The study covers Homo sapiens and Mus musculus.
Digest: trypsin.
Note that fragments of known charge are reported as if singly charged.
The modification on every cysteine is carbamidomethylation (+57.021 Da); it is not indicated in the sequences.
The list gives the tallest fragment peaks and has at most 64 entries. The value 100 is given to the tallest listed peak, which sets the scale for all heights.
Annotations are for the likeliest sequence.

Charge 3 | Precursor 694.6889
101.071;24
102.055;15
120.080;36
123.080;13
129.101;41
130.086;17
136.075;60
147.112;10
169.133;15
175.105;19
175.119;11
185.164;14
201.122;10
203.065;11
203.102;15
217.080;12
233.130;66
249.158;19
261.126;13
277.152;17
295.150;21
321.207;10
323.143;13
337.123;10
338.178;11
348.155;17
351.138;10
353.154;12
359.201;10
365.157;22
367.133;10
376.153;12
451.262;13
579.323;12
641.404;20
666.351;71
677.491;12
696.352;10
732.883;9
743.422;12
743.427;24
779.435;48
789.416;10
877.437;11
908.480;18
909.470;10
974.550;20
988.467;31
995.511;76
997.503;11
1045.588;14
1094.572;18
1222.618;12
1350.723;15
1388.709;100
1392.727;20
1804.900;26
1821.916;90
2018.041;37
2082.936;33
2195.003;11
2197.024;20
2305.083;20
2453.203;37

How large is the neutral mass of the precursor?
It comes to 2081.045 Da, via (m/z − 1.00728) × 3.

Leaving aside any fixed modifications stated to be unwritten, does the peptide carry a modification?
Yes, the peptide has oxidation on M1.

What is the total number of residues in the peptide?
17 residues.

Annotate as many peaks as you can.
101.071 immonium Q
102.055 immonium E
136.075 immonium Y
175.119 y1+
201.122 int. LS
217.080 int. SE
233.130 a2+
249.158 int. LY-CO
261.126 b2+
277.152 int. LY
338.178 y2+
348.155 a3+
376.153 b3+
451.262 y3+
579.323 y4+
666.351 y5+
732.883 y12++
779.435 y6+
789.416 y13++
908.480 y7+
988.467 b8+
995.511 y8+
1094.572 y9+
1222.618 y10+
1350.723 y11+
1804.900 y15-NH3+
1821.916 y15+

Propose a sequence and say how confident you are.
M[Oxidation]IDELNKQVSELSQLYR
ID confidence: near certain, 99%

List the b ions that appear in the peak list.
b2, b3 and b8.

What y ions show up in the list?
y1, y2, y3, y4, y5, y6, y7, y8, y9, y10, y11, y12, y13 and y15.

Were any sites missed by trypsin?
1 (after K7).